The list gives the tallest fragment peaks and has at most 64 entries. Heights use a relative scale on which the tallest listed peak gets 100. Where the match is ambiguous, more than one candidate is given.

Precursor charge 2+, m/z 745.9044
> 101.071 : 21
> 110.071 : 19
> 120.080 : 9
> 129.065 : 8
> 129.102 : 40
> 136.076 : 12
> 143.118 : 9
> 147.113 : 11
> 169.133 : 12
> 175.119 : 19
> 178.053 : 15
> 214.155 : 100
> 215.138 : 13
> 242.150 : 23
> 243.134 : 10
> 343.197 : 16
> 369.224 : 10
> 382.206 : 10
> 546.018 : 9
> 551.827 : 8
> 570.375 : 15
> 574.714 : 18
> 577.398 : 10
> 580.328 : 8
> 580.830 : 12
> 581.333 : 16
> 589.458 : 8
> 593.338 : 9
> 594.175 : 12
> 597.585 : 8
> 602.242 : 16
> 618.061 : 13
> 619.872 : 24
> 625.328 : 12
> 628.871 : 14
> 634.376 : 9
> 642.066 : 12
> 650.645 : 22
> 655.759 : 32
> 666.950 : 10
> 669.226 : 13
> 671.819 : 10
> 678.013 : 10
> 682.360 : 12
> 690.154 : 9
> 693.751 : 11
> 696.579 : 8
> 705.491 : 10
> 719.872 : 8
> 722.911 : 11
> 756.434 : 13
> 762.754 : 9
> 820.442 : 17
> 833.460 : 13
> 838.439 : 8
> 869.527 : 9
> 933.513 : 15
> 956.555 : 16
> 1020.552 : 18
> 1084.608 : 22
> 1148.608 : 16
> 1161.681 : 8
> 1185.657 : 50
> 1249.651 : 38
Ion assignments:
- y1 +R, 175.119
- y5, 634.376
- y7 +AD, 820.442
- y8 +L, 933.513
- y9 +S, 1020.552
- y11 +GA, 1148.608
- y12 +T, 1249.651
- y12 2+, 625.328
- b1 +[Carbamidomethyl]-A, 129.065
- b2 +I, 242.150
- b3 +T, 343.197
- y5-CH4SO, 570.375
- y7-CH4SO, 756.434
- y9-CH4SO, 956.555
- y11-CH4SO, 1084.608
- y12-CH4SO, 1185.657
- b4-H2O, 382.206
- a1, 101.071
- a2, 214.155
Candidate peptides:
1. [Carbamidomethyl]-AITGASLADIM[Oxidation]AKR 80%
2. something unlisted 20%
Precursor neutral mass: 1489.794 Da

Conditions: The sample is from Mus musculus. Digestion enzyme: trypsin. Instrument and fragmentation method: Orbitrap Eclipse, HCD.